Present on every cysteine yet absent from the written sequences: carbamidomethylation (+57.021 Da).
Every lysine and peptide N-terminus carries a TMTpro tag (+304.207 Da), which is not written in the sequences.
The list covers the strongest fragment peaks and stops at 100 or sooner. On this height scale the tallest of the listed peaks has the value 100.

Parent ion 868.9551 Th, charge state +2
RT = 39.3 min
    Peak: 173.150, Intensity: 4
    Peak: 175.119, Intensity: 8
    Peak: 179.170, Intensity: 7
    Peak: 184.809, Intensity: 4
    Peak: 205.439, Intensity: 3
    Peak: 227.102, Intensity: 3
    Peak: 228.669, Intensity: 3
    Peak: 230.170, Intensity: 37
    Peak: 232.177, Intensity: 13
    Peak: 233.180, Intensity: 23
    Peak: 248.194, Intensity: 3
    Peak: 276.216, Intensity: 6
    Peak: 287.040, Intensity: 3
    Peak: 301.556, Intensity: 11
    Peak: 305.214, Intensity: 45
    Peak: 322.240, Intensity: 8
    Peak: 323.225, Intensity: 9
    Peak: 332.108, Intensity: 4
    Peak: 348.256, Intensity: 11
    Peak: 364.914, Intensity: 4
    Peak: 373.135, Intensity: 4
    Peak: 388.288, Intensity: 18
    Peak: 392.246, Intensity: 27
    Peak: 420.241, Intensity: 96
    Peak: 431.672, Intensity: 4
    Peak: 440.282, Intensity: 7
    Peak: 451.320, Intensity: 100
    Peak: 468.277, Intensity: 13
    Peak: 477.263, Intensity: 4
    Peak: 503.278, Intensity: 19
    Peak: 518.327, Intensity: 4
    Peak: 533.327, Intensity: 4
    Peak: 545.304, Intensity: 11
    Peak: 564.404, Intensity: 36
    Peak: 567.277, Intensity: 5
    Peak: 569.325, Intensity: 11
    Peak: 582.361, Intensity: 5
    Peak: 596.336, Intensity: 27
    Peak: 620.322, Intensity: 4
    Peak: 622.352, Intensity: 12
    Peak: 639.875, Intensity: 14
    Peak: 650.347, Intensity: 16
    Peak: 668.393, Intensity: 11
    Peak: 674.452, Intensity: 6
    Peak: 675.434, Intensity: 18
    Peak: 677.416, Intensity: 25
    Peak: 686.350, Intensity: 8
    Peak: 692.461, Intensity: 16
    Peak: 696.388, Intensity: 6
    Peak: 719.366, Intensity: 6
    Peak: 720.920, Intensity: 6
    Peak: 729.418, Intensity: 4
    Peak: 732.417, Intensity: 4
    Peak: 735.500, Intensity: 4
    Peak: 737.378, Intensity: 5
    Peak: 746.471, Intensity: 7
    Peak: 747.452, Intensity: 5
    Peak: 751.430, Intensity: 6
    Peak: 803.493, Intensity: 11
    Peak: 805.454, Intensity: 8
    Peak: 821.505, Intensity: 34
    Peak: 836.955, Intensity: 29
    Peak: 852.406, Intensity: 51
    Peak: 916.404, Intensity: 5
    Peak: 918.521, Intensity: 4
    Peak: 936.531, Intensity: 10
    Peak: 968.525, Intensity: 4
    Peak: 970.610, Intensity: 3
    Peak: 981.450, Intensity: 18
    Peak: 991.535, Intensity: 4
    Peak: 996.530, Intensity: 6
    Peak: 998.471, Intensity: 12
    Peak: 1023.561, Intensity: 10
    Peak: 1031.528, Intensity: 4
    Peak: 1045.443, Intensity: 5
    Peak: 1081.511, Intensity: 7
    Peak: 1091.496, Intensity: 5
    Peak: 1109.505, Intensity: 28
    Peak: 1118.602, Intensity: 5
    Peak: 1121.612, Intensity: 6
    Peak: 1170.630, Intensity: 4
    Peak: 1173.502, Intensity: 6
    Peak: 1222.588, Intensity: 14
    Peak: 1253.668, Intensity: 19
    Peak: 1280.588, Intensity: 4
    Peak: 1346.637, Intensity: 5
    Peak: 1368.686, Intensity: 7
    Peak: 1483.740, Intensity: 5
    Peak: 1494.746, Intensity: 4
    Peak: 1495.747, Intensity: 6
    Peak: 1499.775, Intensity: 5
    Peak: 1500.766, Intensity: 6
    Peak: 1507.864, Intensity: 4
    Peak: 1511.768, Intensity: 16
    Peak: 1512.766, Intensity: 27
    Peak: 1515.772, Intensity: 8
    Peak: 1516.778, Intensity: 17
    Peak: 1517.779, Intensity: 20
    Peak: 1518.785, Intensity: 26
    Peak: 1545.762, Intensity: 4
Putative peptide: DM(ox)FSDEQLK (99%)
Molecular formula: C63[13C]14H123N13[15N]4O25S | Monoisotopic mass: 1735.8948 Da | Matched intensity: 52% | Backbone bonds with an ion: 8 of 8 | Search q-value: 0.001 | Taxon: Rattus norvegicus | Observed mass: 1735.896 Da
Annotation:
  305.214 tag ion
  332.108 int(SDE)
  373.135 int(DEQ)
  392.246 a1
  420.241 b1
  451.320 y1
  503.278 y6-H2O^2
  564.404 y2
  567.277 b2
  650.347 b3-CH4SO
  674.452 y3-H2O
  675.434 y3-NH3
  686.350 a3
  692.461 y3
  737.378 b4-CH4SO
  803.493 y4-H2O
  821.505 y4
  836.955 p-CH4SO^2
  852.406 b5-CH4SO
  916.404 b5
  918.521 y5-H2O
  936.531 y5
  981.450 b6-CH4SO
  1023.561 y6
  1045.443 b6
  1109.505 b7-CH4SO
  1170.630 y7
  1173.502 b7
  1222.588 b8-CH4SO
  1253.668 y8-CH4SO

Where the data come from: The sample derives from Rattus norvegicus. The sample: material: whole brain. The peptides result from digestion with trypsin. Instrument used: Orbitrap Fusion. Fragmentation used: HCD.